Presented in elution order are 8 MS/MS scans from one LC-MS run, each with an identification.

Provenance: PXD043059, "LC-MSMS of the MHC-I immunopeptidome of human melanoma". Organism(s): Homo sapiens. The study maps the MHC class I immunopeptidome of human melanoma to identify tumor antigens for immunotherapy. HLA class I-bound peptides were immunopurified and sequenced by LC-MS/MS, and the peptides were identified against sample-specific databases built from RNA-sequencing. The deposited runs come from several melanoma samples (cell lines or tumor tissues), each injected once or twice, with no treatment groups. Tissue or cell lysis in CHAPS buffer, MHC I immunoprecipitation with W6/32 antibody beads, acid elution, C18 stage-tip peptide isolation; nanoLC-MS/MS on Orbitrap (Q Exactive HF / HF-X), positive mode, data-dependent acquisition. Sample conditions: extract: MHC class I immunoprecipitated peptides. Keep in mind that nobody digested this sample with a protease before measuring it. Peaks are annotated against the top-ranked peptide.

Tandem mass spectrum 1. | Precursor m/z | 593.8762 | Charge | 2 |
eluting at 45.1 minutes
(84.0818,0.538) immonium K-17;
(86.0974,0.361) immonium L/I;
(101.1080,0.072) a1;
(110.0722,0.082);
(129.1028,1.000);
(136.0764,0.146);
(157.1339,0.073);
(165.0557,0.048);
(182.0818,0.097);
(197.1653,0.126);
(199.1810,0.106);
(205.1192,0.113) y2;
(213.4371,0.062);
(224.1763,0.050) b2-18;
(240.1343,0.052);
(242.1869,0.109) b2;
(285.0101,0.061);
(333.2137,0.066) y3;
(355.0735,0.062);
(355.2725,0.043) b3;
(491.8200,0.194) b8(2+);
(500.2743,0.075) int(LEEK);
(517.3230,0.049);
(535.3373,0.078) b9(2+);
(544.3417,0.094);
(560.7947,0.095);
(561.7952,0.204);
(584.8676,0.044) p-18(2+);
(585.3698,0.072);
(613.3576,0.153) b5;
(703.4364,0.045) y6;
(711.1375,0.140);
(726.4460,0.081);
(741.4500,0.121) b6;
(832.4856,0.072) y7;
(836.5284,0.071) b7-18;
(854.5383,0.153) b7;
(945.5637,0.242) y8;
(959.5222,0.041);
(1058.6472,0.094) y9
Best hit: KLLEEKLKSV
Certainty: 99%
Mass error: +3.9 ppm
Protein's organism: Homo sapiens

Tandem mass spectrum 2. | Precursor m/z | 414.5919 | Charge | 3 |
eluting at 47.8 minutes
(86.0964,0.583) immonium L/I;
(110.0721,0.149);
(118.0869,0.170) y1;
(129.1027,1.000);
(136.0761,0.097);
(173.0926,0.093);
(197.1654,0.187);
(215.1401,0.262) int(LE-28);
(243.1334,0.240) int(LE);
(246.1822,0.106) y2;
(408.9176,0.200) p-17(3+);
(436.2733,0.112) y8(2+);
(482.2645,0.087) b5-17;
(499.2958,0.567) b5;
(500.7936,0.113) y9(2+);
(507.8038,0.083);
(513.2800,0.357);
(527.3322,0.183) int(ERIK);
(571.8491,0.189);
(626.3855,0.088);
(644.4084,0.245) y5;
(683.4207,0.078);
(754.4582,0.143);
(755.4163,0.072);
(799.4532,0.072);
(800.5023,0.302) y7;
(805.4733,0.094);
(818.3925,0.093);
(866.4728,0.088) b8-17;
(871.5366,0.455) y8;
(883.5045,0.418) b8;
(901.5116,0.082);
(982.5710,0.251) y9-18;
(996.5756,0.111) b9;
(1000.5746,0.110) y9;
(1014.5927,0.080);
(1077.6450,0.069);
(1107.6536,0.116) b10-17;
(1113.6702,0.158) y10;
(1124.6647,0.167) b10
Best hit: KLEAGVERIKV
Certainty: 99%
Mass error: +2.9 ppm
Protein's organism: Homo sapiens

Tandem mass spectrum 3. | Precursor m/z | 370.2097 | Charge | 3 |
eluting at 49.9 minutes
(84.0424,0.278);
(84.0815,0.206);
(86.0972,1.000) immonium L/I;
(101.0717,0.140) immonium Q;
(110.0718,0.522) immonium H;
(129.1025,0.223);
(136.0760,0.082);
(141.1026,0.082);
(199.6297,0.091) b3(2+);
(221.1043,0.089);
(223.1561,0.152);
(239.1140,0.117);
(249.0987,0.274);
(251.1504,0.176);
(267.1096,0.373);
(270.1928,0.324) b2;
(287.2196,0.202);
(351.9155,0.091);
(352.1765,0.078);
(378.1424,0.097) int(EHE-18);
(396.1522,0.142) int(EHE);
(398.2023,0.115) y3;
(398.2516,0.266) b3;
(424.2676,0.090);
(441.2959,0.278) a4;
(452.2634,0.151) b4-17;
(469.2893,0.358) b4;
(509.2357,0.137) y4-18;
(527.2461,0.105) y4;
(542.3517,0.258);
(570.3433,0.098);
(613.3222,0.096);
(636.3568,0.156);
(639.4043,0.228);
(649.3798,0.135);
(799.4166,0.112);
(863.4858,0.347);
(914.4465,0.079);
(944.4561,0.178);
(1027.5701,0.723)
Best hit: RLQAIEHEL
Certainty: 99%
Mass error: +3.3 ppm
Protein's organism: Homo sapiens

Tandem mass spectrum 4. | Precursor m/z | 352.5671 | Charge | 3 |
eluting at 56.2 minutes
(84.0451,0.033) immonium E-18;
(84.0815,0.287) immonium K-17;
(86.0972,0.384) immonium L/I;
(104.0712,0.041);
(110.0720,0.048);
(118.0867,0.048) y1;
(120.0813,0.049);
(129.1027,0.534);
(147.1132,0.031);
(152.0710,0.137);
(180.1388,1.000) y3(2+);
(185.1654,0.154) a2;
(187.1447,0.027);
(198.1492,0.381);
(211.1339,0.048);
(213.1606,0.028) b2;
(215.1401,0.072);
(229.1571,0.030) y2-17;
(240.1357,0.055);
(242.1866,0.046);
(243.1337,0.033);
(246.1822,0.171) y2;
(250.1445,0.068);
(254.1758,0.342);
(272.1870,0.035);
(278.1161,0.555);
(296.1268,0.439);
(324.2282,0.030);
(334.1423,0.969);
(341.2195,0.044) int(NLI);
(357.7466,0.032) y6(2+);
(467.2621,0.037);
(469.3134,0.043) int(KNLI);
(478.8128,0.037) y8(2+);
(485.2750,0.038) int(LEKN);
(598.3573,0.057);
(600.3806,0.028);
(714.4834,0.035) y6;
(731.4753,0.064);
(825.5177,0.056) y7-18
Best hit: VLEKNLIKV
Certainty: 99%
Mass error: +4.2 ppm
Protein's organism: Homo sapiens

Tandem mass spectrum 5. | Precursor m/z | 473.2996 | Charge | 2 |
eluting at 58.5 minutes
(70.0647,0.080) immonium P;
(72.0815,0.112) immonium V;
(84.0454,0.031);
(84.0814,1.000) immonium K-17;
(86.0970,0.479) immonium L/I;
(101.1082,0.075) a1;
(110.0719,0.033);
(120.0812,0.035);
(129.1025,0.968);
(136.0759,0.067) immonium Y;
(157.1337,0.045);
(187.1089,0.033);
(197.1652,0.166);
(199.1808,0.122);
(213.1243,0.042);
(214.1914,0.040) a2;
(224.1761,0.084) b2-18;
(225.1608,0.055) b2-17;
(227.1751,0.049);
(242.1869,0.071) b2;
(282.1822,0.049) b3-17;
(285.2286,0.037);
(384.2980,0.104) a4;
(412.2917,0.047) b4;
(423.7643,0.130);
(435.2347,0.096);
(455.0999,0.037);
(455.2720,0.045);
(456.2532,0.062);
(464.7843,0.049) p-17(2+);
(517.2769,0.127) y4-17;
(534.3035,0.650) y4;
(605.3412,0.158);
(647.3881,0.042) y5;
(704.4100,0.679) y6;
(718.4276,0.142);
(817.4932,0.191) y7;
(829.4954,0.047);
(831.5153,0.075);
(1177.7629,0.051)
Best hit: KLGIPYRV
Certainty: 99%
Mass error: +4.1 ppm
Protein's organism: Homo sapiens

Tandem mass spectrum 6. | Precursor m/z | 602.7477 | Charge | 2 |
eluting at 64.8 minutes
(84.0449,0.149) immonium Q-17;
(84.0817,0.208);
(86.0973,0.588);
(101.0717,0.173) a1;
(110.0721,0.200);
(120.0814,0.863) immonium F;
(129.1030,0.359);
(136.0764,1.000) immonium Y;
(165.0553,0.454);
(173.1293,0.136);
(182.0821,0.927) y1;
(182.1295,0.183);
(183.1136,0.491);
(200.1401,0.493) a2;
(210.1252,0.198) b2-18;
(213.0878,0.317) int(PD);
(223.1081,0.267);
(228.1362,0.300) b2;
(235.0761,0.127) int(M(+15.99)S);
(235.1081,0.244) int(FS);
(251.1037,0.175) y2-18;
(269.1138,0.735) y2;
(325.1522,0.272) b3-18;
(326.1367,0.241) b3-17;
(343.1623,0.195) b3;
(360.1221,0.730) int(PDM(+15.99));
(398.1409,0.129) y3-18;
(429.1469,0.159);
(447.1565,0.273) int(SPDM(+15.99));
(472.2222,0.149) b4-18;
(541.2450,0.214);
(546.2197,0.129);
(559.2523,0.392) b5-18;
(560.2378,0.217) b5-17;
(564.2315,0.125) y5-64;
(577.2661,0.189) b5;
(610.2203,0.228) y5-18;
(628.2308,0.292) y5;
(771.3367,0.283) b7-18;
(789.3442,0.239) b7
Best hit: QVDFSPDM(+15.99)SY
Certainty: 99%
Mass error: +4.5 ppm
Protein's organism: Homo sapiens

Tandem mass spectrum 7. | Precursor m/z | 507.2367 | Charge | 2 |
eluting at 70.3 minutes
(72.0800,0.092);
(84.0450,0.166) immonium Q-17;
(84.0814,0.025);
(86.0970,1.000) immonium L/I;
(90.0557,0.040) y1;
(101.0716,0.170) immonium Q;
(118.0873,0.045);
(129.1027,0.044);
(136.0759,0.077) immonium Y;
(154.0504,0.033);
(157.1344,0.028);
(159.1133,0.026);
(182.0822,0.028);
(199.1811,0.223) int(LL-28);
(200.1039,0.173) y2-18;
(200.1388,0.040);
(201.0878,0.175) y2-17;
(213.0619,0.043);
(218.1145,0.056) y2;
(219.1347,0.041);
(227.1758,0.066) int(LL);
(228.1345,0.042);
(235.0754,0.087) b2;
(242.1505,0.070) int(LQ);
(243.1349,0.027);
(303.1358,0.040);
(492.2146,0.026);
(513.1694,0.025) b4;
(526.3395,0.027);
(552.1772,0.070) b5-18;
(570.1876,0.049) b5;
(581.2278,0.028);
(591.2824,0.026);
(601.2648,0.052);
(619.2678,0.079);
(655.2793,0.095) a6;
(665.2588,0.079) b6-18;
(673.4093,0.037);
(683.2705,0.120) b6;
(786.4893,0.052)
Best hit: SM(+15.99)YDGLLQA
Certainty: 99%
Mass error: +5.2 ppm
Protein's organism: Homo sapiens

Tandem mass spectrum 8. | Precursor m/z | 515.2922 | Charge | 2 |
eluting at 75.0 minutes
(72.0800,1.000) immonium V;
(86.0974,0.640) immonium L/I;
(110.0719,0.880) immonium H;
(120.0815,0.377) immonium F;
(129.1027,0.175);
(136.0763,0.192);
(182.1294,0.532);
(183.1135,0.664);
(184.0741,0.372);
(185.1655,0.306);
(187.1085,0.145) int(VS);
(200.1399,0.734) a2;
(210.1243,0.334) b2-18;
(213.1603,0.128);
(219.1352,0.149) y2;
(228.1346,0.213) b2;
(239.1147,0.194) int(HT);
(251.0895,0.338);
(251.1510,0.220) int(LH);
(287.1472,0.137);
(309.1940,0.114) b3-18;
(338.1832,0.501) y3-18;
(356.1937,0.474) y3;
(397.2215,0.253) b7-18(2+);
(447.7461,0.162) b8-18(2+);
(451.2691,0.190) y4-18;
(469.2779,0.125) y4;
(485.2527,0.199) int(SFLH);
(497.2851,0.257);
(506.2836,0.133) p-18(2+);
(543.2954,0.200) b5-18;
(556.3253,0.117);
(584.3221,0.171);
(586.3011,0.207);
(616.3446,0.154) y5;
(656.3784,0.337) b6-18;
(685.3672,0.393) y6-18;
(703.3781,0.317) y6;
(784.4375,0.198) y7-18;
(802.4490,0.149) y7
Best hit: QVVSFLHTV
Certainty: 99%
Mass error: +4.2 ppm
Protein's organism: Homo sapiens